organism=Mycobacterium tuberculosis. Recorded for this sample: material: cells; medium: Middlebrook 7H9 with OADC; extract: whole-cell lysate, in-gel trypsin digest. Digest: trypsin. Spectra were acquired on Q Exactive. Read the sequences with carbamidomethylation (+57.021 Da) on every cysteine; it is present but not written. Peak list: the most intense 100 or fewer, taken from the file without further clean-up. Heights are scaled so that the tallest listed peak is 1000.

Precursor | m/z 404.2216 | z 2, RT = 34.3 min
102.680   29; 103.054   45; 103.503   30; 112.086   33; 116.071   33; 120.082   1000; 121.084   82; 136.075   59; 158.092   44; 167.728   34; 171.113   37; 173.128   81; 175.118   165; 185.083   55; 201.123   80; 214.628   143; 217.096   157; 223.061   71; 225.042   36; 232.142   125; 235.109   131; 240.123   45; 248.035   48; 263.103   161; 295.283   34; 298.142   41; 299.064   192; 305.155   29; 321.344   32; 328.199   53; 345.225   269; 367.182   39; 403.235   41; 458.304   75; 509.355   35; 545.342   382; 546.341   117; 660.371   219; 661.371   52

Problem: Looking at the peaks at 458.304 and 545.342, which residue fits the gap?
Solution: Gap: 87.038 | Match: serine (S) | Residue mass: 87.032

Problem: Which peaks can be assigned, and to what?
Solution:
mz,ion
112.086,immonium R-NH3
120.082,immonium F
121.084,immonium F isotope
158.092,y1-NH3
171.113,int LG
173.128,int SI-CO
175.118,y1
201.123,int SI
232.142,y2
235.109,a2
263.103,b2
328.199,y3-NH3
345.225,y3
458.304,y4
545.342,y5
546.341,y5 isotope
660.371,y6
661.371,y6 isotope

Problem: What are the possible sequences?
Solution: FDSILGR
How sure: 99%

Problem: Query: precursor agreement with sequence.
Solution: The error is 0.0 ppm, given a calculated m/z of 404.2216.